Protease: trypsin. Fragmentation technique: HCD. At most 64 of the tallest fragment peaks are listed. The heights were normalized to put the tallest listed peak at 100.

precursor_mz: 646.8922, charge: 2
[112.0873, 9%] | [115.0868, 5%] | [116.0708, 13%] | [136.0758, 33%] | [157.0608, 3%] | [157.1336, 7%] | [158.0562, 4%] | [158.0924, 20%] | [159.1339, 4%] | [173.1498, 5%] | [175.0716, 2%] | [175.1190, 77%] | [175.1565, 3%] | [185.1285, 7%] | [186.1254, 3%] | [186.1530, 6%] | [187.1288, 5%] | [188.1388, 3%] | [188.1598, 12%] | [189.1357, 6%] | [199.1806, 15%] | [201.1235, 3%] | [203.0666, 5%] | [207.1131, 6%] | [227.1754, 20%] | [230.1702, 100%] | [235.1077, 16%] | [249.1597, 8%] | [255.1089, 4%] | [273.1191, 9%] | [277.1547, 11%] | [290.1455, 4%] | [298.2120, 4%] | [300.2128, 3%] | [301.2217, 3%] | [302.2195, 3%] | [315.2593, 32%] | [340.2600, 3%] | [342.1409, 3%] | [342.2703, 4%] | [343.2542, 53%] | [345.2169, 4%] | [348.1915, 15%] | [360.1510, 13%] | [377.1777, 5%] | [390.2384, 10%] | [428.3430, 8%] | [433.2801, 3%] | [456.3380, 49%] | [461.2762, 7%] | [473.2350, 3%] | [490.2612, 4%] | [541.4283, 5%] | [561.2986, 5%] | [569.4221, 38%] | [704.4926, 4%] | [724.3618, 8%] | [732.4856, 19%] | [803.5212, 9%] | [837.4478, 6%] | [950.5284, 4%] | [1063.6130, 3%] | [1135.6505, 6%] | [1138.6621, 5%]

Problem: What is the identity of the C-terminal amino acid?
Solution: Arginine, i.e. R.

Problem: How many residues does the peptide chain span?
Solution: Length: 9 residues.

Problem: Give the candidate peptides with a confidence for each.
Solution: (tmt)-LILYLDSAR (prob. 98%)

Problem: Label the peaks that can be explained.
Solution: 112.09 imm R-NH3; 136.08 imm Y; 158.09 y1-NH3; 175.07 int DS-CO; 175.12 y1; 199.18 int IL-CO; 203.07 int DS; 227.18 int IL; 230.17 tag ion; 249.16 int LY-CO; 277.15 int LY; 315.26 a1; 343.25 b1; 390.24 int ILY; 428.34 a2; 456.34 b2; 541.43 a3; 561.30 y5; 569.42 b3; 704.49 a4; 724.36 y6; 732.49 b4; 837.45 y7; 950.53 y8

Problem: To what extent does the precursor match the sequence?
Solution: The m/z calculates to 646.8924, so the error is -0.3 ppm.

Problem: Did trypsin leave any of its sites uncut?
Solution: Zero missed sites.

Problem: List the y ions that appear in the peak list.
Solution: y1, y5, y6, y7 and y8.

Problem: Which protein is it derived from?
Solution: Extended synaptotagmin-2 (ESYT2, A0FGR8), residues 538 to 546.